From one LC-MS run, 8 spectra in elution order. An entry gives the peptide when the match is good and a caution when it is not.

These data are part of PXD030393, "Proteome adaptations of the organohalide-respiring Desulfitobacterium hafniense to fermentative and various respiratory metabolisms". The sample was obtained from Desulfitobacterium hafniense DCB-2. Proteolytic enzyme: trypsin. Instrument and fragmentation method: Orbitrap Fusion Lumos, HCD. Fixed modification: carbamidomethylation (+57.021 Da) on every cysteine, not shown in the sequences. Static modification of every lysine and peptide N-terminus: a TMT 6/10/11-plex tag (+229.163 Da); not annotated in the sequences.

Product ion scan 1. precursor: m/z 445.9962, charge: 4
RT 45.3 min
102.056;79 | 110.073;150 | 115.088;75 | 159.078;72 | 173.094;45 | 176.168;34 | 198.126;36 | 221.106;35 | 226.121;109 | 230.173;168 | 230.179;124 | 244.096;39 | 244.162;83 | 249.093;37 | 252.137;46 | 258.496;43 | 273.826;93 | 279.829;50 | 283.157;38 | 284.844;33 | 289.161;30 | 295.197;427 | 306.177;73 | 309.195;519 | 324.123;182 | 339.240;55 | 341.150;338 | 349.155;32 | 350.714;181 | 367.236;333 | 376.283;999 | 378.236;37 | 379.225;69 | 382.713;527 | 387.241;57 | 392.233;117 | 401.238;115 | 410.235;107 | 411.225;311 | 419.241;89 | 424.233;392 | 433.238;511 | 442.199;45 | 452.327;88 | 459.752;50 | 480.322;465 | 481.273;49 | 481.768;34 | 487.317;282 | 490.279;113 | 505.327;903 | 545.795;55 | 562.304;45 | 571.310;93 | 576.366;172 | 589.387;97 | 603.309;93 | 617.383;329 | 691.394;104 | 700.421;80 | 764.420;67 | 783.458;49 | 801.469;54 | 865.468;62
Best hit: HIHM[+15.9949]TPQDAEK [99%]
Precursor error: +12.0 ppm
Assigned peaks:
E immonium 102.056
H immonium 110.073
int(PQ-CO) 198.126
int(PQ) 226.121
tag ion 230.173
int(QD) 244.096
y2-H2O²⁺ 244.162
int(M[+15.9949]T) 249.093
b5³⁺ 289.161
b3²⁺ 309.195
a1 339.240
int(PQD) 341.150
b1 367.236
y1 376.283
b4²⁺ 382.713
y5²⁺ 410.235
b5-H2O²⁺ 424.233
b5²⁺ 433.238
int(TPQD) 442.199
a2 452.327
b2 480.322
b6²⁺ 481.768
y2-H2O 487.317
y2 505.327
b7²⁺ 545.795
y3 576.366
a3 589.387
b8²⁺ 603.309
b3 617.383
y4 691.394
b4-CH4SO 700.421
b4 764.420
b5-CH4SO 801.469
b5 865.468

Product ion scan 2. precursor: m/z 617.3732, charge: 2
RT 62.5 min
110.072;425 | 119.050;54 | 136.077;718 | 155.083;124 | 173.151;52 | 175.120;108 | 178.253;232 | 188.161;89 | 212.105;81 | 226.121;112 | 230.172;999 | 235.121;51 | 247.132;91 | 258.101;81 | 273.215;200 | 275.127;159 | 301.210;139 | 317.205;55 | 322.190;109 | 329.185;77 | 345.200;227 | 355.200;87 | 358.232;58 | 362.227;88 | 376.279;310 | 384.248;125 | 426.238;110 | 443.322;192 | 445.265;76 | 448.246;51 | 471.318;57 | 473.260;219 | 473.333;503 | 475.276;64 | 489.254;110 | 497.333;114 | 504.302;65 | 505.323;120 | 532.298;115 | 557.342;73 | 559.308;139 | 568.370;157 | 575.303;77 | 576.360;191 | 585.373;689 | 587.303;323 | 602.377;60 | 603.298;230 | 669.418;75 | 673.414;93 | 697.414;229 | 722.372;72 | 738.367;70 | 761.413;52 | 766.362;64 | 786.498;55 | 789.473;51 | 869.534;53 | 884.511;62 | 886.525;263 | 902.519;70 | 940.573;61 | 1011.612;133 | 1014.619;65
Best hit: AM[+15.9949]IAEPK [90%]
Precursor error: +9.2 ppm
Assigned peaks:
tag ion 230.172
a1 273.215
b1 301.210
y1 376.279
b2-CH4SO 384.248
b2 448.246
y2 473.333
b3-CH4SO 497.333
b4-CH4SO 568.370
prec-CH4SO²⁺ 585.373
y3 602.377
y4 673.414
b5-CH4SO 697.414
b5 761.413
y5 786.498
y6-CH4SO 869.534

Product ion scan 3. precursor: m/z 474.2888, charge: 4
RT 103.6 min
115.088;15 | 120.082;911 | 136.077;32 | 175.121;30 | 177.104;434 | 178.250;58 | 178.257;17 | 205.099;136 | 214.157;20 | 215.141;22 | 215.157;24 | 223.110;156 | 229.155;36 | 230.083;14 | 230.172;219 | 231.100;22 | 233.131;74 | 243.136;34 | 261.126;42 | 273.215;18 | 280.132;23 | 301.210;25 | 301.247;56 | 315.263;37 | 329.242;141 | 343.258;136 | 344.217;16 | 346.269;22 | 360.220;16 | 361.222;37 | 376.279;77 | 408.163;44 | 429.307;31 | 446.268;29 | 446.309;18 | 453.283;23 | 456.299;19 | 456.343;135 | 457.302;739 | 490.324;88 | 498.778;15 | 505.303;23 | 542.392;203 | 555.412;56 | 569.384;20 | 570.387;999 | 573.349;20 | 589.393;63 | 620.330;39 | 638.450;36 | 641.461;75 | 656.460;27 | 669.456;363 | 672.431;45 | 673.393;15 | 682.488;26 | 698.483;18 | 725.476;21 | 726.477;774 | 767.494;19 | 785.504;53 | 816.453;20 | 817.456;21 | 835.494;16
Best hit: IIVTEIPYM[+15.9949]VNK [90%]
Precursor error: +11.1 ppm
Assigned peaks:
Y immonium 136.077
tag ion 230.172
a1 315.263
b1 343.258
y1 376.279
b2 456.343
y2 490.324
y6²⁺ 498.778
b3 555.412
y3 589.393
b4-H2O 638.450
b4 656.460
y4-CH4SO 672.431
b5-H2O 767.494
b5 785.504
y5-CH4SO 835.494

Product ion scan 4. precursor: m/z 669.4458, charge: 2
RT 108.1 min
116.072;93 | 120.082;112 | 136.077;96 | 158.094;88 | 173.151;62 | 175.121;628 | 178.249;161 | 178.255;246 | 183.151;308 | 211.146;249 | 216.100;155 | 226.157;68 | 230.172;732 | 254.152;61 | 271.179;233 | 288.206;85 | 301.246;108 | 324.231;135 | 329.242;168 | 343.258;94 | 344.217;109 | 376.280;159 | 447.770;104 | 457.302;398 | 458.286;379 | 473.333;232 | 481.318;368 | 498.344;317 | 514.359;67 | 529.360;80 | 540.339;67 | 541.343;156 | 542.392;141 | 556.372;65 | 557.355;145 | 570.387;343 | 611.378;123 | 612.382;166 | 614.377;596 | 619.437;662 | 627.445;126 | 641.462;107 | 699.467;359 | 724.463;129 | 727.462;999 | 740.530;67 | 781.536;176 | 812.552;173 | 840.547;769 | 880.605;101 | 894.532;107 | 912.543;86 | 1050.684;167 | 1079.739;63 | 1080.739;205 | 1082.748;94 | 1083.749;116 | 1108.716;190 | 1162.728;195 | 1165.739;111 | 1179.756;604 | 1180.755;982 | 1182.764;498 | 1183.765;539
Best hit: unidentified

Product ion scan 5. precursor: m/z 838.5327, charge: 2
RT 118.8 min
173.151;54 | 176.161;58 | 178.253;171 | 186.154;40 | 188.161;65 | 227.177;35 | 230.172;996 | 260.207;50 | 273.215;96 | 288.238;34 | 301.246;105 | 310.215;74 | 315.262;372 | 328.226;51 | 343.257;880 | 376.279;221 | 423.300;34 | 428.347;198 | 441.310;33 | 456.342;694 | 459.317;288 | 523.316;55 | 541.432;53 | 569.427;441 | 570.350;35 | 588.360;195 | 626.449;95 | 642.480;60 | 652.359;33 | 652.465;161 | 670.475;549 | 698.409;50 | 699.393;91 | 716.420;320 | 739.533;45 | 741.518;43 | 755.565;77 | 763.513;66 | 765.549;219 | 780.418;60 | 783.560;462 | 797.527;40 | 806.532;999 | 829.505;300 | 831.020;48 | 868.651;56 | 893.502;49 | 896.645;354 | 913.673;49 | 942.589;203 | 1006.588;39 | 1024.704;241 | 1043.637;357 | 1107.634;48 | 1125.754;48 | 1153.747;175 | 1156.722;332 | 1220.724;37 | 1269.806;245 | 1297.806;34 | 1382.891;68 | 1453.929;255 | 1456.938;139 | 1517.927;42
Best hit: LILTLIQEM[+15.9949]K [99%]
Precursor error: +8.9 ppm
Assigned peaks:
int(IL) 227.177
tag ion 230.172
int(ILT-H2O) 310.215
a1 315.262
int(ILT) 328.226
b1 343.257
y1 376.279
a2 428.347
int(ILTL) 441.310
b2 456.342
y2-CH4SO 459.317
y2 523.316
a3 541.432
b3 569.427
y3-CH4SO 588.360
a4 642.480
y3 652.359
b4-H2O 652.465
b4 670.475
y4-CH4SO 716.420
a5 755.565
b5-H2O 765.549
y4 780.418
b5 783.560
prec-CH4SO²⁺ 806.532
y5-CH4SO 829.505
a6 868.651
y5 893.502
b6 896.645
y6-CH4SO 942.589
y6 1006.588
b7 1024.704
y7-CH4SO 1043.637
y7 1107.634
a8 1125.754
b8 1153.747
y8-CH4SO 1156.722
y8 1220.724
y9-CH4SO 1269.806

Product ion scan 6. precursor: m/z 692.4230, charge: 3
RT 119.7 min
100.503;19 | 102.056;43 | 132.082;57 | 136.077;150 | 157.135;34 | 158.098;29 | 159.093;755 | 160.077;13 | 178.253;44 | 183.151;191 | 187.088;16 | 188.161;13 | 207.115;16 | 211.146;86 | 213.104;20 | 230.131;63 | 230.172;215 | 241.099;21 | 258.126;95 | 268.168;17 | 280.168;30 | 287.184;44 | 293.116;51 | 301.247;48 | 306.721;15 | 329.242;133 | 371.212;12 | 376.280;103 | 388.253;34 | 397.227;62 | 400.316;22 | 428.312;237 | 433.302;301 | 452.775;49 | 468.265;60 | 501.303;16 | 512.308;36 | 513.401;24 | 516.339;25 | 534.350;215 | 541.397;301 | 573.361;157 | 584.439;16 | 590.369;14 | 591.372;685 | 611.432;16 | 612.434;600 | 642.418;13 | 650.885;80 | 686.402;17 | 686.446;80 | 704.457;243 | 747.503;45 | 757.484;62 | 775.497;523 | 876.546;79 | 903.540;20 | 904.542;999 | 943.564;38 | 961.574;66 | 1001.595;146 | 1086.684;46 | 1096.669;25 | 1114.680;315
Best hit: VVIAYEPIWAIGTGK [99%]
Precursor error: +11.5 ppm
Assigned peaks:
E immonium 102.056
Y immonium 136.077
W immonium 159.093
int(PI-CO) 183.151
int(PI) 211.146
int(WA-CO) 230.131
tag ion 230.172
int(WA) 258.126
y4-H2O²⁺ 287.184
int(YE) 293.116
a1 301.247
b1 329.242
int(IWA) 371.212
y1 376.280
y6²⁺ 388.253
int(PIW) 397.227
a2 400.316
b2 428.312
y2 433.302
int(PIWA) 468.265
a3 513.401
y3-H2O 516.339
y3 534.350
b3 541.397
y4-H2O 573.361
a4 584.439
y4 591.372
b4 612.434
y10²⁺ 650.885
y5-H2O 686.446
y5 704.457
a5 747.503
b5-H2O 757.484
b5 775.497
a6 876.546
b6 904.542
y7-H2O 943.564
y7 961.574
b7 1001.595
a8 1086.684
b8-H2O 1096.669
b8 1114.680

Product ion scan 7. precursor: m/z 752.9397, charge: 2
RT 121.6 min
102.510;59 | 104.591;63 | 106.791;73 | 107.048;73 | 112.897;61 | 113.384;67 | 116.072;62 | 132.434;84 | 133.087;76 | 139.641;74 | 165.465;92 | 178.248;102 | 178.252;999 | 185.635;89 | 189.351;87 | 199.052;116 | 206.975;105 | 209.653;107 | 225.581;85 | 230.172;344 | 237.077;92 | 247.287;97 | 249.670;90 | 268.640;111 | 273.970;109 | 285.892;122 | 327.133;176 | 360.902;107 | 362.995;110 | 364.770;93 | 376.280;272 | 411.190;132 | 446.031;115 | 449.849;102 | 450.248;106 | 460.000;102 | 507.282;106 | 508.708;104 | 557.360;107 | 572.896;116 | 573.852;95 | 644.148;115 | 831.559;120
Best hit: none found

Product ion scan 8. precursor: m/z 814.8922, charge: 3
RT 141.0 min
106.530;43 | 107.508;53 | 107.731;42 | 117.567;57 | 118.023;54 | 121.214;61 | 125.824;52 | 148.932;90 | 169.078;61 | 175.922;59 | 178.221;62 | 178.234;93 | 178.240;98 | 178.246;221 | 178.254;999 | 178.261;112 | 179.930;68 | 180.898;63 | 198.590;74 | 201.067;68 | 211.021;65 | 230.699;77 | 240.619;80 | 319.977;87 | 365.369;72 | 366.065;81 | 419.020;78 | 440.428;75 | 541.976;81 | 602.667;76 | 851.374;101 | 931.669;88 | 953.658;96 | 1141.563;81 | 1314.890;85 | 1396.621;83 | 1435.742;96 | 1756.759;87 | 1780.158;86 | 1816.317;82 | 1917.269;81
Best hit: not identified